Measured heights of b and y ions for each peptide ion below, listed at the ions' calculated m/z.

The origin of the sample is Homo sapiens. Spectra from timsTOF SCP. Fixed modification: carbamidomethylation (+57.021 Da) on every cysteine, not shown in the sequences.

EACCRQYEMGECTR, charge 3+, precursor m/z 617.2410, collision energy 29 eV
276.167	0.16 <y2>
311.634	0.21 <y5++>
377.155	0.44 <y6++>
403.158	0.04 <b6++>
436.197	0.21 <y3>
441.676	0.32 <y7++>
484.689	0.34 <b7++>
549.211	0.33 <b8++>
565.240	0.38 <y4>
587.237	0.08 <y9++>
614.731	0.35 <b9++>
622.261	1.00 <y5>
665.287	0.10 <y10++>
677.249	0.19 <b5>
745.303	0.10 <y11++>
753.302	0.31 <y6>
805.308	0.21 <b6>
825.318	0.25 <y12++>
860.837	0.22 <y13++>
882.344	0.35 <y7>
1045.408	0.18 <y8>
1097.414	0.18 <b8>

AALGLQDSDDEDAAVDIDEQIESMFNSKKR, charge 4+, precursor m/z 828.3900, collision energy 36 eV
256.166	0.31 <b3>
303.214	0.25 <y2>
313.187	0.24 <b4>
390.230	0.43 <y6++>
426.271	0.51 <b5>
431.309	0.26 <y3>
499.266	0.24 <y8++>
518.341	0.39 <y4>
554.330	0.73 <b6>
563.787	0.43 <y9++>
620.329	0.33 <y10++>
632.384	0.21 <y5>
669.357	0.36 <b7>
684.359	0.32 <y11++>
748.880	0.44 <y12++>
756.389	0.13 <b8>
779.452	0.27 <y6>
806.393	0.27 <y13++>
862.935	0.53 <y14++>
871.416	0.24 <b9>
910.493	0.04 <y7>
920.449	1.00 <y15++>
969.983	0.75 <y16++>
986.443	0.38 <b10>
997.525	0.05 <y8>
1005.502	0.29 <y17++>
1041.020	0.38 <y18++>
1098.534	0.40 <y19++>
1115.485	0.15 <b11>
1126.567	0.29 <y9>
1220.568	0.33 <y21++>
1230.512	0.08 <b12>
1239.651	0.13 <y10>
1372.586	0.08 <b14>

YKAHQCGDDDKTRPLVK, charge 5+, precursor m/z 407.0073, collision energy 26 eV
246.181	0.88 <y2>
292.166	1.00 <b2>
478.798	0.20 <y8++>
788.352	0.92 <b6>
841.562	0.44 <y7>

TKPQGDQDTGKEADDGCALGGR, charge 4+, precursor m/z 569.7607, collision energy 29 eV
289.162	0.99 <y3>
402.246	0.62 <y4>
473.283	0.93 <y5>
627.310	0.58 <b6>
755.368	0.54 <b7>
822.361	1.00 <b16++>
902.376	0.74 <b17++>